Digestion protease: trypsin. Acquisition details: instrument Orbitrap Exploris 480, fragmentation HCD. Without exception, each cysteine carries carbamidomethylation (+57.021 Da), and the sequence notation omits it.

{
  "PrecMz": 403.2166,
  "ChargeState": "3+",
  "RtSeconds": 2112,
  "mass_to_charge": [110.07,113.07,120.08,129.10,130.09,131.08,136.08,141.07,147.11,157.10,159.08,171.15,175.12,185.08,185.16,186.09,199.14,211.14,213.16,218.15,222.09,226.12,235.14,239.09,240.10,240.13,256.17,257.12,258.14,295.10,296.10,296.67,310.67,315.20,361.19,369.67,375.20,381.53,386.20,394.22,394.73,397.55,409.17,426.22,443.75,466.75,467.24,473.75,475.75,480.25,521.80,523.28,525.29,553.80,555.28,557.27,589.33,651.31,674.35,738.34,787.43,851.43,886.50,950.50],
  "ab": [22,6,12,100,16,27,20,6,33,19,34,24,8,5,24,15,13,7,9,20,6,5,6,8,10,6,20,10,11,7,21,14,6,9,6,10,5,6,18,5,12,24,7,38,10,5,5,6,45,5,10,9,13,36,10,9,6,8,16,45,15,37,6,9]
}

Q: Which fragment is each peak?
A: y1+ 147.11, y3+ 409.17, y5+ 651.31, y6+ 738.34, y6++ 369.67, y7+ 851.43, y7++ 426.22, y8+ 950.50, y8++ 475.75, y9++ 525.29, y10++ 553.80, b2+ 159.08, b3+ 258.14, b9++ 473.75, y1-H2O+ 129.10, y1-NH3+ 130.09, y6-CH4SO+ 674.35, y7-CH4SO+ 787.43, y7-CH4SO++ 394.22, y8-CH4SO+ 886.50, y8-CH4SO++ 443.75, y8-H2O++ 466.75, y10-CH4SO++ 521.80, b2-H2O+ 141.07, b3-H2O+ 240.13, a2+ 131.08, internal-GV 157.10, internal-VV-CO 171.15, internal-VL-CO 185.16, internal-VV 199.14, internal-VL 213.16, internal-GVV 256.17

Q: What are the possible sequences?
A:
#1 TGVVLSNKM(+15.99)DK (prob. 99%)

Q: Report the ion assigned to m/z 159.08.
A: m/z 159.08 represents b2+, namely the first 2 residues (TG), charge 1+.

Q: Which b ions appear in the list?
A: b2, b3 and b9.

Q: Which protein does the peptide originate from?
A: Small ribosomal subunit protein uS17 (rpsQ, A0A3E4NMX8, Bacteroides xylanisolvens), residues 15 to 25.

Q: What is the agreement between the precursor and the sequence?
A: We calculate m/z 403.2166, so the error is +0.1 ppm.